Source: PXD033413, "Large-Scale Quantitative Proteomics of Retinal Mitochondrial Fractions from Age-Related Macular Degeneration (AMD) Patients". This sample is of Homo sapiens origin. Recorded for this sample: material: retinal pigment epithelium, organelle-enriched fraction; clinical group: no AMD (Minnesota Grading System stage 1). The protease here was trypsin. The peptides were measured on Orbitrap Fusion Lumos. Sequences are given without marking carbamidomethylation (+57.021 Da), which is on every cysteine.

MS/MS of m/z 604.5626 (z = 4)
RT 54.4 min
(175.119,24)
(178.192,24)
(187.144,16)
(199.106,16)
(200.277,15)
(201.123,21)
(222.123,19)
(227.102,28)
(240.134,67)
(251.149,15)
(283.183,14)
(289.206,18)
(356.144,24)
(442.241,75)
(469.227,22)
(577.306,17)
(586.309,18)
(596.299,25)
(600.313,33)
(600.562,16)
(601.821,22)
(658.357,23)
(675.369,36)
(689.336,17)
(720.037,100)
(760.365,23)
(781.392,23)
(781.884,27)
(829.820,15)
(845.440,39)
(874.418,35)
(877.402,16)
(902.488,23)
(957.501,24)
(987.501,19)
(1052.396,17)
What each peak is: 175.119: y1, 689.336: y5, 874.418: y7, 987.501: y8, 601.821: y10 2+, 658.357: y11 2+, 781.392: y13 2+, 845.440: y14 2+, 720.037: y18 3+, 957.501: y16-H2O 2+, 240.134: b2-H2O, 600.313: precursor-NH3 4+, 199.106: int PE-CO, 201.123: int IS, 227.102: int PE, 356.144: int PEE, 469.227: int PEEI, 600.562: precursor-NH3 4+ isotope
Interpretation: EKPEEIKMDISKLNAHETFR (secure, 99%)
Precursor error: -2.1 ppm
Backbone bonds with an ion: 9 of 19
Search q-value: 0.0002
Source protein: Integrin beta-8 (ITGB8, P26012)
Residues: 747-766
Observed mass: 2414.221 Da
Stretches of unproven order: E1-K2, P3-I6, M8-D9, S11-K12, N14-A15, H16-F19